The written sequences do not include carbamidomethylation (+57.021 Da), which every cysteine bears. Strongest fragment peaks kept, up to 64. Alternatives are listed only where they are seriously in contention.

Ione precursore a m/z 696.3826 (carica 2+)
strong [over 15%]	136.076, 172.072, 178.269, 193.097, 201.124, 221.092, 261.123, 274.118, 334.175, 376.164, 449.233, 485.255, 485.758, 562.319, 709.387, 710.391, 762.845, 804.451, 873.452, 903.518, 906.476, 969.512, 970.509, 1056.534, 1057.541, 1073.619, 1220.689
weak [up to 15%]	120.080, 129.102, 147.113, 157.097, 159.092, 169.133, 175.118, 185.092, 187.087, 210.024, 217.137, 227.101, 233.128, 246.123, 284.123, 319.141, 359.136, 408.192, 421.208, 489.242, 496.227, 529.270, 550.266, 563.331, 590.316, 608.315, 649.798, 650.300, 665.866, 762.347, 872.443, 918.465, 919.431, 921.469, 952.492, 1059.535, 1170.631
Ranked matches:
1. (+43.01)-QFGIVTIGEEKK	very likely, 90%
Mods: carbamylation on the N-terminus
Elemental formula: C62H102N16O20
Monoisotopic mass: 1390.7456 Da
Mass error: +3.6 ppm
Residues whose order the peaks leave open: T6-I7, G8-K11
Ions assigned: 147.11 is y1+ +K, 590.32 is y5+, 804.45 is y7+ +TI, 903.52 is y8+ +V, 1073.62 is y10+ +GI, 1220.69 is y11+ +F, 172.07 is b1+ +(+43.01)-Q, 319.14 is b2+ +F, 376.16 is b3+ +G, 489.24 is b4+ +I, 129.10 is y1-H2O+, 359.14 is b3-NH3+, 970.51 is b9-H2O+, 120.08 is F immonium

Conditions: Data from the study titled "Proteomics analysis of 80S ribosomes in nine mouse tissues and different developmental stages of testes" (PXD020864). Taxon: Mus musculus. Recorded for this sample: material: brain; time: adult; extract: 80S ribosome (monosome) proteins. For digestion, trypsin was used. The instrument in this experiment was Orbitrap Fusion Lumos; ions were fragmented by HCD.